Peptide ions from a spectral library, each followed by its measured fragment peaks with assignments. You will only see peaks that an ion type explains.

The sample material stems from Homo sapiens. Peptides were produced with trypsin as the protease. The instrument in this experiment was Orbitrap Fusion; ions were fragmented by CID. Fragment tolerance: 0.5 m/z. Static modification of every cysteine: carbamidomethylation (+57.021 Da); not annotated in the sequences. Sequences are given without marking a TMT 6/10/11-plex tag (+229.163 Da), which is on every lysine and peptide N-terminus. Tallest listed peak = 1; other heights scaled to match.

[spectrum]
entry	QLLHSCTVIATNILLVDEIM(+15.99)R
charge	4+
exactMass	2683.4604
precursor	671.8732
mass       Abundance  Annotation
322.12     0.091      y2
435.16     0.111      y3
446.22     0.092      y7^2+
546.21     0.075      y4-H2O
564.24     0.175      y4
584.93     0.111      b8^2+
679.31     0.394      y5
775.50     0.078      b12-H2O^2+
778.35     0.732      y6
779.54     0.441      y6 isotope
784.85     1.000      b12^2+
841.42     0.867      b13^2+
891.53     0.486      y7
892.59     0.167      y7 isotope
897.73     0.548      b14^2+
954.48     0.280      b15^2+
Assignment confidence: 0.99

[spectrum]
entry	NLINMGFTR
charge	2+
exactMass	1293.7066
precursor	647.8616
mass       Abundance  Annotation
259.09     0.098      y2-NH3
316.19     0.096      a1
344.22     0.400      b1
406.25     0.051      y3-NH3
429.30     0.184      a2
457.24     0.420      b2
463.22     0.063      y4-NH3
480.23     0.100      y4
570.38     0.455      b3
594.32     0.062      y5-NH3
611.34     0.112      y5
639.26     1.000      precursor-H2O^2+
684.47     0.496      b4
708.41     0.101      y6-NH3
725.31     0.348      y6
787.50     0.062      a5
815.53     0.291      b5
838.49     0.545      y7
872.64     0.511      b6
951.60     0.458      y8
991.64     0.104      a7
1002.63    0.047      b7-NH3
1019.73    0.447      b7
1102.63    0.047      b8-H2O
1120.64    0.300      b8
Assignment confidence: 0.99

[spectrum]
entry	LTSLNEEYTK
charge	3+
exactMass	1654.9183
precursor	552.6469
mass       Abundance  Annotation
320.86     0.069      y3^2+
376.26     0.365      y1
377.35     0.032      y1 isotope
379.83     0.025      b5^2+
440.91     0.061      y5-H2O^2+
444.41     0.282      b2 or b6^2+
477.27     0.490      y2
478.26     0.089      y2 isotope
500.24     0.142      b7-H2O^2+ or b7-NH3^2+
508.93     0.443      b7^2+
531.44     0.042      b3
546.89     0.798      precursor-H2O^3+
581.76     0.084      b8-H2O^2+ or b8-NH3^2+
590.49     0.777      b8^2+
622.34     0.224      y3-H2O
640.82     1.000      b9^2+
644.40     0.136      b4
751.38     0.068      y4-H2O
758.53     0.140      b5
759.62     0.026      b5 isotope
769.46     0.031      y4
887.50     0.117      b6
888.53     0.027      b6 isotope
1016.61    0.255      b7
1017.77    0.076      b7 isotope
Assignment confidence: 0.99

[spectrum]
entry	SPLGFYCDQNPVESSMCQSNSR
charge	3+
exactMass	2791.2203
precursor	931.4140
mass       Abundance  Annotation
376.06     0.199      y3 or y6^2+
463.20     0.424      y4
527.27     0.236      b3
591.27     0.294      y5
691.27     0.353      y12^2+
731.41     0.499      b5
732.35     0.202      b5 isotope
748.77     0.310      y13^2+
751.30     0.780      y6
752.33     0.290      y6 isotope
804.79     1.000      b12^2+
882.29     0.258      y7
894.48     0.369      b6
912.91     0.260      b14^2+
969.51     0.292      y8
1056.50    0.702      y9
1057.38    0.593      y9 isotope
1185.46    0.369      y10
1186.48    0.254      y10 isotope
1297.67    0.307      b9
1310.06    0.213      b21^2+
1411.68    0.692      b10
Assignment confidence: 0.99